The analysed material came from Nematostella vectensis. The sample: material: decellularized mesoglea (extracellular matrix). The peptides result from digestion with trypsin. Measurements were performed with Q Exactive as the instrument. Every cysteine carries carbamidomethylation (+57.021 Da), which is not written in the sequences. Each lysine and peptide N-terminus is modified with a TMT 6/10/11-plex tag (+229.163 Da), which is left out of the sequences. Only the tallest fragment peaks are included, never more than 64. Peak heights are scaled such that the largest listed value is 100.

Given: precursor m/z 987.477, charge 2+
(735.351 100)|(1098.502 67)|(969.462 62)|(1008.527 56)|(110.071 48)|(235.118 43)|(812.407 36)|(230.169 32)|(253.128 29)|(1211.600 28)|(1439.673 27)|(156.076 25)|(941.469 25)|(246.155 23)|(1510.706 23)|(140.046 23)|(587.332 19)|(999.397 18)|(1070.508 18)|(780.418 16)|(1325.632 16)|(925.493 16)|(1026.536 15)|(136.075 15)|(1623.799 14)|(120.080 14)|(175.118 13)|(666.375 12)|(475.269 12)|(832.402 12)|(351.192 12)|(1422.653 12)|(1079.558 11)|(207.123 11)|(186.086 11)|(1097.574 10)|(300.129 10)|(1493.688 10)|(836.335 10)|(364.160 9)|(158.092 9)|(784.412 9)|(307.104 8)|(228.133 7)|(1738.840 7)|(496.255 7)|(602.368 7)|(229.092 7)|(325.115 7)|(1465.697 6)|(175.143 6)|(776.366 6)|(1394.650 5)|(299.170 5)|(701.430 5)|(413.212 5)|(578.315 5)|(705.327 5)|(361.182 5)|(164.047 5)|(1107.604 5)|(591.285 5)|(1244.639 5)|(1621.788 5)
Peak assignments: b3 (475.269) | b5 (735.351) | b6 (832.402) | b7 (969.462) | b8 (1098.502) | b9 (1211.600) | b10 (1325.632) | b11 (1439.673) | b12 (1510.706) | b13 (1623.799) | b13++ (812.407) | b11-NH3 (1422.653) | b12-NH3 (1493.688) | a7 (941.469) | a8 (1070.508) | internal-NA-CO (158.092) | internal-NA (186.086) | internal-PH-CO (207.123) | internal-LN (228.133) | internal-NN (229.092) | internal-PH (235.118) | internal-NAL (299.170) | internal-NNA (300.129) | internal-EPH (364.160) | internal-LNNA (413.212) | internal-PHELN (591.285) | internal-PHELNN (705.327) | imm(H) (110.071) | imm(F) (120.080) | cleaved tag (230.169)
Suggested sequence: SGTMEPHELNNALNAF (prob. 90%)
Modified residues: only the fixed ones
Molecular formula: C82[13C]4H133N22[15N]O28S
Calculated monoisotopic mass: 1972.9516 Da
Share of listed intensity explained: 62%
Bonds covered: 10 of 15
Source protein: EF-hand domain-containing protein (NEMVEDRAFT_v1g81972, A7RI54)
Residues: 86-101
Species: Nematostella vectensis
Precursor neutral mass: 1972.939 Da
Termini: one end was not made by the enzyme
Order not shown by the fragments: S1-T3, M4-E5, N14-F16